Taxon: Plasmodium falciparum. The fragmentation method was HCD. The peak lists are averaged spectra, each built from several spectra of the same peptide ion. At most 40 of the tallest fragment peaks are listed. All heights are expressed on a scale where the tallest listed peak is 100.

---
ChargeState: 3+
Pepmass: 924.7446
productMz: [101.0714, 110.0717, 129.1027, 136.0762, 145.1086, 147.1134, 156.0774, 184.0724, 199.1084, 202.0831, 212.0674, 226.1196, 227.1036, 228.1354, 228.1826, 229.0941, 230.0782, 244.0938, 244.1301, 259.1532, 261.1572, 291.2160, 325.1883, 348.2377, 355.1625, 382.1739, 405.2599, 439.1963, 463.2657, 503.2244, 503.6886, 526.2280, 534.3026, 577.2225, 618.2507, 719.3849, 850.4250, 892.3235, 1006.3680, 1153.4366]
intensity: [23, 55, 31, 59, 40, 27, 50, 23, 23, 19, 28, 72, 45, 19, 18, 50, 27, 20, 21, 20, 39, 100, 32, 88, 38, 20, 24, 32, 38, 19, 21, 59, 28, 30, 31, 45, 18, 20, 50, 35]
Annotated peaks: {"y1 +K[+144.1021]": 291.2160, "y2 +G": 348.2377, "b1 +[+144.1021]-N": 259.1532, "b3 +ED": 503.2244, "b4 +D": 618.2507, "b6 +C[+57.0215]N": 892.3235, "b7 +N": 1006.3680, "b8 +F": 1153.4366, "Q immonium": 101.0714, "intact tag": 145.1086}
Plausible peptides:
- [+144.1021]-NEDDC[+57.0215]NNFISVENNNMGQANGK[+144.1021], probability 90%
Mods: an iTRAQ 4-plex tag on the N-terminus, carbamidomethylation on C5 and an iTRAQ 4-plex tag on K22; Bond coverage: 8 of 21; Order not fixed by the main ion series: E2-D3, C5-N6, I9-N20